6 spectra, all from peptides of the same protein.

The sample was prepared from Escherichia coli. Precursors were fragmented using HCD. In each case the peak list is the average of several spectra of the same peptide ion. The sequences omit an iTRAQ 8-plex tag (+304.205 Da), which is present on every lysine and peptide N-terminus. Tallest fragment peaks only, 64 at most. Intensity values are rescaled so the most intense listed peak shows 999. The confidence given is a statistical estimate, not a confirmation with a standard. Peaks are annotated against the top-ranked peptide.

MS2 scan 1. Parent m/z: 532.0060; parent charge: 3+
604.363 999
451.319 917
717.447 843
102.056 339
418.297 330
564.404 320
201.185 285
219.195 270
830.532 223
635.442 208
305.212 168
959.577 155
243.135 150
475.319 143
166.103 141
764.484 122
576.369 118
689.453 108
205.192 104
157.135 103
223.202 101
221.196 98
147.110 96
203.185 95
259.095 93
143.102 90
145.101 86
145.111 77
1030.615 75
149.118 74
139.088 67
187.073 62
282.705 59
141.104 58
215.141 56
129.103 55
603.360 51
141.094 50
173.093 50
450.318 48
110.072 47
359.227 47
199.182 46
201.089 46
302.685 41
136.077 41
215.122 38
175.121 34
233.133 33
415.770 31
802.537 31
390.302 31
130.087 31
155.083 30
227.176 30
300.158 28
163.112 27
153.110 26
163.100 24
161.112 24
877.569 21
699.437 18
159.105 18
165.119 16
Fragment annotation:
102.056  immonium E
173.093  int. EA-CO
187.073  int. GE
199.182  int. LL-CO
201.089  int. EA
215.141  int. EL-CO
227.176  int. LL
243.135  int. EL
282.705  y2^2+
300.158  int. GEL
305.212  whole tag
390.302  a1
418.297  b1
451.319  y1
475.319  b2
564.404  y2
576.369  a3
604.363  b3
635.442  y3
689.453  a4
699.437  b4-H2O
717.447  b4
764.484  y4
802.537  a5
830.532  b5
877.569  y5
959.577  b6
1030.615  b7
Peptide matches:
1. LGELLEALK | 99%

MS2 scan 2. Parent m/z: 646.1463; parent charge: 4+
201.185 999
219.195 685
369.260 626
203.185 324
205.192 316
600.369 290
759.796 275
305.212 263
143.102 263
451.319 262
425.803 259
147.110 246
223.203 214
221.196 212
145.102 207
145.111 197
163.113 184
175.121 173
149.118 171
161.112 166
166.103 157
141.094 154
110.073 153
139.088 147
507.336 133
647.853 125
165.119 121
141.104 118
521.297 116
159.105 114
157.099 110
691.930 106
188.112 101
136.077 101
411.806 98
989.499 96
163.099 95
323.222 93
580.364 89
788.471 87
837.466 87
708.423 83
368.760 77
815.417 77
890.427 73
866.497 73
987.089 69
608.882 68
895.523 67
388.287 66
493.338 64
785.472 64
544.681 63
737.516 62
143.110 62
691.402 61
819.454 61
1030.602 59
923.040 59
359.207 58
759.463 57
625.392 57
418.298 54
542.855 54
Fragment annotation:
136.077  immonium Y
305.212  whole tag
369.260  b1^2+
425.803  b2^2+
451.319  y1
507.336  b3^2+
542.855  b4^2+
544.681  b6^3+
580.364  y2
600.369  b5^2+
625.392  b8^3+
691.402  y3-NH3
691.930  y6^2+
708.423  y3
737.516  b1
819.454  y4-H2O
837.466  y4
866.497  y9^2+
923.040  y10^2+
Peptide matches:
1. KIYADKLEQEK | 99%

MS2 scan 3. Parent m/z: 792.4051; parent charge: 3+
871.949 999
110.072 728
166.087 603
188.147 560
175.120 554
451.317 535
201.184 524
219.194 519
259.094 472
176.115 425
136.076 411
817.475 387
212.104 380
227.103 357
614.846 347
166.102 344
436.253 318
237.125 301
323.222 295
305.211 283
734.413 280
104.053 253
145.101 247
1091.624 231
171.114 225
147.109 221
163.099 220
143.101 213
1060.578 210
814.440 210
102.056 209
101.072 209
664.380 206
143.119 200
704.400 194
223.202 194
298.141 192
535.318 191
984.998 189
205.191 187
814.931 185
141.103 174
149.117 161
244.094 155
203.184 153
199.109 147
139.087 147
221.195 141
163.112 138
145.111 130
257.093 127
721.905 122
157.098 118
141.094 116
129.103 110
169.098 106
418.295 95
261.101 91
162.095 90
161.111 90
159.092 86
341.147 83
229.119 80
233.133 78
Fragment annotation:
101.072  immonium Q
102.056  immonium E
104.053  immonium M
110.072  immonium H
166.087  y1
237.125  y2
298.141  int. PEA
305.211  whole tag
436.253  b1
535.318  b2
614.846  b8^2+
664.380  b9^2+
734.413  b4
814.440  b12^2+
814.931  b12^2+ iso1
871.949  b13^2+
984.998  b15^2+
1091.624  b7
Peptide matches:
1. MVQAPIFHVNADDPEAVAF | 99%

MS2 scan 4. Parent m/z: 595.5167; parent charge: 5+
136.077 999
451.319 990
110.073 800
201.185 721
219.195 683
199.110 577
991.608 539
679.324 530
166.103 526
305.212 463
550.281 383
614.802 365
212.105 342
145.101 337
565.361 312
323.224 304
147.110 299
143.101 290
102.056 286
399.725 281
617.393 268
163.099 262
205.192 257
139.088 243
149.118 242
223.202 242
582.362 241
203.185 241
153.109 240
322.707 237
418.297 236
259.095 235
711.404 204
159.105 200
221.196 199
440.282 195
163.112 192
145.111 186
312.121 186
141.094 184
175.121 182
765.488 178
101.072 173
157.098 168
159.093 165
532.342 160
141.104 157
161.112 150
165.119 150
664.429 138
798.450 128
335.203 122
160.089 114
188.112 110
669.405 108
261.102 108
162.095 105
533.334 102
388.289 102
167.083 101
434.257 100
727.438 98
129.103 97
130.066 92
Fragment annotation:
102.056  immonium E
110.073  immonium H
136.077  immonium Y
159.093  immonium W
305.212  whole tag
335.203  b3^2+
399.725  b4^2+
418.297  b1
451.319  y1
532.342  b2
550.281  b6^2+
582.362  y2
614.802  b7^2+
669.405  b3
679.324  b8^2+
711.404  y3
727.438  y7^2+
798.450  b4
Peptide matches:
1. LNHEWDEEYPNKVEMK | 99%

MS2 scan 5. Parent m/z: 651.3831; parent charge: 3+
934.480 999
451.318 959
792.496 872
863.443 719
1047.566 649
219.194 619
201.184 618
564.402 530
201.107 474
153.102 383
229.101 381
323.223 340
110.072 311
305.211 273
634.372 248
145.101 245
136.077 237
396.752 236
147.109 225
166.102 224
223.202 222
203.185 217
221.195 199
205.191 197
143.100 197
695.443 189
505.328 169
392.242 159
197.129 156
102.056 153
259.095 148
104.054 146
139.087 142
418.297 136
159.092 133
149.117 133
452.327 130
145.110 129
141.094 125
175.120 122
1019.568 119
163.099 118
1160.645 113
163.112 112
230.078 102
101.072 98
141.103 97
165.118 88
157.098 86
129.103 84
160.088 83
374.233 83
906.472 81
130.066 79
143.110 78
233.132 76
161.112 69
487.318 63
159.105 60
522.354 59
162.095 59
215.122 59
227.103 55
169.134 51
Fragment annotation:
102.056  immonium E
104.054  immonium M
201.107  int. PM-CO
229.101  int. PM
230.078  int. GGD
305.211  whole tag
392.242  b1
396.752  y4^2+
451.318  y1
452.327  y1 iso1
487.318  b2-H2O
505.328  b2
564.402  y2
634.372  b3
695.443  y3
792.496  y4
863.443  b6
906.472  a7
934.480  b7
1019.568  a8
1047.566  b8
1160.645  b9
Peptide matches:
1. SLEGGDALIPMLK | 99%

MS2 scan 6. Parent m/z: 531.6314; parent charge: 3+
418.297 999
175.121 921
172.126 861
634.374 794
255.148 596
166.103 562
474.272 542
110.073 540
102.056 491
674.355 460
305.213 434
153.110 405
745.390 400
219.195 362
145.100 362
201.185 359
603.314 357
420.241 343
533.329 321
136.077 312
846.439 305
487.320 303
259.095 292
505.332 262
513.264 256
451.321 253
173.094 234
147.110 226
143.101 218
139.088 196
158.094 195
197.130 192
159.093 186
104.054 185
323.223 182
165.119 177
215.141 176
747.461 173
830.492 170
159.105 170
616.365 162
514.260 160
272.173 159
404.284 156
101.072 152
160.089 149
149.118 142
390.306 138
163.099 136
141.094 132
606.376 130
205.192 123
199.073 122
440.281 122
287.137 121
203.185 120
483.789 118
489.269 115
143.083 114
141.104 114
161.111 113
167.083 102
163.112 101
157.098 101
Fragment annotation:
102.056  immonium E
158.094  y1-NH3
175.121  y1
287.137  y2-NH3
305.213  whole tag
390.306  a1
418.297  b1
474.272  y4
487.320  b2-H2O
505.332  b2
603.314  y5
606.376  a3
616.365  b3-H2O
634.374  b3
674.355  y6
745.390  y7
747.461  b4
830.492  b5-H2O
846.439  y8
Peptide matches:
1. LSELTAAEGLER | 99%

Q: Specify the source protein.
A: 2-oxoglutarate dehydrogenase E1 component (sucA, P0AFG3).

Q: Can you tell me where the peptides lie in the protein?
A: LGELLEALK (153-161), LSELTAAEGLER (204-215), SLEGGDALIPMLK (228-240), MVQAPIFHVNADDPEAVAF (414-432), KIYADKLEQEK (485-495), LNHEWDEEYPNKVEMK (537-552).

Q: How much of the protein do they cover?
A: They account for 80 of the protein's 933 residues (9%).